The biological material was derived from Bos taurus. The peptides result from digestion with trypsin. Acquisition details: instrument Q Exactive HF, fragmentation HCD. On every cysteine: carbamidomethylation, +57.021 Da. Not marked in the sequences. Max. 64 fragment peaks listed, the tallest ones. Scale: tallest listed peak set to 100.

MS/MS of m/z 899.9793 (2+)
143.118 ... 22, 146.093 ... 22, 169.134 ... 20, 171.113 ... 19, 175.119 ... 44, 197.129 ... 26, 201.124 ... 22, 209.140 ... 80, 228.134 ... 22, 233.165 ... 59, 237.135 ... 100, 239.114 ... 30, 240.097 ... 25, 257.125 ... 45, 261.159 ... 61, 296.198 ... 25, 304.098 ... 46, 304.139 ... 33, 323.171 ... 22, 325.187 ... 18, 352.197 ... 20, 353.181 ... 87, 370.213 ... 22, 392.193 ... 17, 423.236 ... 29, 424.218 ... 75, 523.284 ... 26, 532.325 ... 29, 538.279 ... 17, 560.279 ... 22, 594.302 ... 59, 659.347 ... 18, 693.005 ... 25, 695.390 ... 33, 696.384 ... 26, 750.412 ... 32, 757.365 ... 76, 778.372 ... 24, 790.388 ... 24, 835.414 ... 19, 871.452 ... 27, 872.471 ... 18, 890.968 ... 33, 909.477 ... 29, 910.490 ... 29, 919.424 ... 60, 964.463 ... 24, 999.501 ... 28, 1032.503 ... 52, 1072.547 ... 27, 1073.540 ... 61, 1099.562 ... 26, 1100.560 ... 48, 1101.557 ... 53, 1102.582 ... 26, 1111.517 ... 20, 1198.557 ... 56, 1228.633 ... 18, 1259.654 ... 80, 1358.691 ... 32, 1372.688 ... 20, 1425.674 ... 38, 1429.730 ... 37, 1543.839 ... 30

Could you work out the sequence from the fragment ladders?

Since the precursor at m/z 899.9793 has charge 2+, its neutral mass is 1797.944 Da.

In the y series, reading runs from the C-terminus and begins at water plus a proton (19.018):
y1 175.119: +156.101 = R
y? 560.279: +385.160 = an unresolved gap
y? 659.347: +99.068 = V
y? 790.388: +131.041 = M
y? 919.424: +129.036 = E
y? 1032.503: +113.079 = L/I
y? 1358.691: +326.188 = an unresolved gap
y? 1429.730: +71.039 = A
What remains between the final y ion and the whole peptide (MH+)? 369.22 = an unresolved gap

Here is the b series, read from the N-terminus and starting from a proton (1.007):
b2 257.125: +256.118 = a mass that would fit Q + Q
b3 370.213: +113.088 = L/I

From these steps alone: (256.118 Da)LA(326.188 Da)LEMV(385.160 Da)R. Any L could be I.

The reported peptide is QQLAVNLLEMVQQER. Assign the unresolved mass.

256.118 = QQ (calculated 256.117)
326.188 = VNL (calculated 326.195)
385.160 = QQE (calculated 385.160)
Peptide mass: 1797.941 Da (calculated).

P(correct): 99%
Explained peaks: b3-NH3 = 353.181 | y10 = 1259.654 | b4-NH3 = 424.218 | y7 = 919.424 | y8 = 1032.503 | b2 = 257.125 | y1 = 175.119 | y12 = 1429.730 | parent-H2O^2+ = 890.968 | b7-NH3 = 750.412 | y11 = 1358.691 | b2-H2O = 239.114 | b4-H2O = 423.236 | b5-NH3 = 523.284 | b2-NH3 = 240.097 | y6 = 790.388 | b3 = 370.213 | y4 = 560.279 | b3-H2O = 352.197 | y5 = 659.347
Probable second peptide in the scan: HVPVVYVDYPGPASLTQIYGTFNR, charge 3, m/z 898.46; its peaks: b2 = 237.135 | b5 = 532.325 | y5 = 594.302 | b6 = 695.390 | y6 = 757.365 | b8 = 909.477 | b9 = 1072.547